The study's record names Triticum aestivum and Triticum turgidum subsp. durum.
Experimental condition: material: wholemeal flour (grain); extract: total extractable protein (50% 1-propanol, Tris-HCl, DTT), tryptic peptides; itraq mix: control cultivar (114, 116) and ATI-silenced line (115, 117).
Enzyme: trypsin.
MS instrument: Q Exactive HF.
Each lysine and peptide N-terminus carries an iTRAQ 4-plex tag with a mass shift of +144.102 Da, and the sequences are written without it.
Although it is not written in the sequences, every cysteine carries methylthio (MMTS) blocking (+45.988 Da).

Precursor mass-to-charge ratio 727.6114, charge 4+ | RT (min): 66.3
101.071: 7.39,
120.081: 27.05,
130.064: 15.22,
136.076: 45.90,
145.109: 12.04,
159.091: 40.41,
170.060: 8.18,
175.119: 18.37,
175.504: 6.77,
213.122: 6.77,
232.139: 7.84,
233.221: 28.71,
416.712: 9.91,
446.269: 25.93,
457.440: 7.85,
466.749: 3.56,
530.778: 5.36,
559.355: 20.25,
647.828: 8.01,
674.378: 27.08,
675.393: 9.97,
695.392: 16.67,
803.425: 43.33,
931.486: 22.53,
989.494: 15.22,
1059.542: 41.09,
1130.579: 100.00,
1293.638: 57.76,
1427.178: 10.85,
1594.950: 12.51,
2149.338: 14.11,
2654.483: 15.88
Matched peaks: 101.071 immonium Q, 120.081 immonium F, 136.076 immonium Y, 145.109 intact tag, 159.091 immonium W, 175.119 y1, 416.712 b6^2, 446.269 y4, 559.355 y5, 674.378 y6, 803.425 y7, 931.486 b7, 989.494 y8, 1059.542 b8, 1130.579 b9, 1293.638 b10
Matches:
1. ALHDHNVQAYVFTDYWEDIGTIR	near certain, 99%
Theoretical neutral mass: 2906.4109 Da
Precursor mass error: +1.9 ppm
Matched intensity: 74%
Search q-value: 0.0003
Order taken from the database: A1-N6, V11-Y15, G20-I22